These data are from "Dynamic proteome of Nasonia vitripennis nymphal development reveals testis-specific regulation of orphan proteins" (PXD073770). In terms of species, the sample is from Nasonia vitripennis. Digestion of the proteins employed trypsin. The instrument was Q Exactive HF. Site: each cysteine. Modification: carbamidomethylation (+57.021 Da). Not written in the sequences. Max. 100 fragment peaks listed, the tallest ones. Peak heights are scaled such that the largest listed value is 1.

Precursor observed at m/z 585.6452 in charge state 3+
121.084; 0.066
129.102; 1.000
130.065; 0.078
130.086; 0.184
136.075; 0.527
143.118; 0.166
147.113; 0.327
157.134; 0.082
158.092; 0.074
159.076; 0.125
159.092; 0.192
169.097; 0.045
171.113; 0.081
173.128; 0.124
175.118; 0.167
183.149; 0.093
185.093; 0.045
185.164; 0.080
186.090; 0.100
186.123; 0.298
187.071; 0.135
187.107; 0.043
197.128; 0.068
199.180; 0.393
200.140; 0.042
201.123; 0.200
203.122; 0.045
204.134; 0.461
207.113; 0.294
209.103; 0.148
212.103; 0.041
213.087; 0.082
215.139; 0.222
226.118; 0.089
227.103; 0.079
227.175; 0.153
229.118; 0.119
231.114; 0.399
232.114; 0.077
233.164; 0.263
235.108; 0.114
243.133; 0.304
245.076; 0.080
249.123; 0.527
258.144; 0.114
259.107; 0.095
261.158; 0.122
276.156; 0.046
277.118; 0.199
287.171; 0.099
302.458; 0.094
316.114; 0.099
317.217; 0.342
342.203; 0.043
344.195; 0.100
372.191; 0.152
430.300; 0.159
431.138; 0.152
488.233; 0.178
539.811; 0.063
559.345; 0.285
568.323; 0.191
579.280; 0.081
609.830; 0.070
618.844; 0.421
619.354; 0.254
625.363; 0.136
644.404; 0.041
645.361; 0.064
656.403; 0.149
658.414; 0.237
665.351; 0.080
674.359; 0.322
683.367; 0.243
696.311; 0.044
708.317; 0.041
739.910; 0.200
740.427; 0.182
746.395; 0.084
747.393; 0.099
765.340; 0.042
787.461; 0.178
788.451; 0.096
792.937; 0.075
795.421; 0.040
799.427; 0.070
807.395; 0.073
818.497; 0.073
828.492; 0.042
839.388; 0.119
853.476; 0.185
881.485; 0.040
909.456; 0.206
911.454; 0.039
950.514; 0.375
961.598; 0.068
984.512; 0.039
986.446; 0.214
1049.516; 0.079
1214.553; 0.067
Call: EFLETGKYEVEILGK
Probability: 99%
Elemental formula: C81H127N17O26 | Monoisotopic mass: 1753.9138 Da | Precursor error: -0.0 ppm | Bond coverage: 13 of 14 | Organism: Nasonia vitripennis
Peak labels: y1-H2O (129.10); immonium Y (136.08); a2 (249.12); y2 (204.13); y11^2 (618.84); y8 (950.51); y3 (317.22); y1 (147.11); y12-H2O^2 (674.36); y2-H2O (186.12); y5 (559.35); y12^2 (683.37); y6 (658.41); y13^2 (739.91); b2 (277.12); y10^2 (568.32); y1-NH3 (130.09); y7 (787.46); y4 (430.30); b3-H2O (372.19); int. TGK (287.17); b2-H2O (259.11); y9^2 (539.81); y2-NH3 (187.11); int. VEI (342.20)